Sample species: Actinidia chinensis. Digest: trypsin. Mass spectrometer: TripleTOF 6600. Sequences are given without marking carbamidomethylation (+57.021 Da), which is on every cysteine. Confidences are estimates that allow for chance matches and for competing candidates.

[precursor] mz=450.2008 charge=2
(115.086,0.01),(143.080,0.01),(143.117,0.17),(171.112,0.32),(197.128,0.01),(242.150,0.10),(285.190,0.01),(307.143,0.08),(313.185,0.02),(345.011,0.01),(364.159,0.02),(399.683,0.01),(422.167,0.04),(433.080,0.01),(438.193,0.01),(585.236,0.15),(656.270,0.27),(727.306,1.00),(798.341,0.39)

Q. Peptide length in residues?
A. 8 amino acid residues.

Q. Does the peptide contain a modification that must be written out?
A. No modifications to list.

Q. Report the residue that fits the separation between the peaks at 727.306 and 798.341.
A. A gap of 71.035 fits alanine (A), residue mass 71.037.

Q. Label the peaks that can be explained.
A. y6 (727.306); y7 (798.341); y5 (656.270); y2 (307.143); y6++ (364.159); internal AA-CO (115.086); internal AA (143.080)

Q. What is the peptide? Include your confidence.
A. TAADSFCK (prob. 0.99)

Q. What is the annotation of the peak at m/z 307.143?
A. The peak at m/z 307.143 comes from y2, that is, the last 2 residues (CK), charge 1+.

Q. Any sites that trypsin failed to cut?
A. None.

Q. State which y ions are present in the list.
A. y2, y5, y6 and y7.

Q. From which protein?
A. Serine-rich adhesin for platelets like (CEY00_Acc18162, A0A2R6QGS6), residues 26 to 33; it is shared, with other genes numbering 1.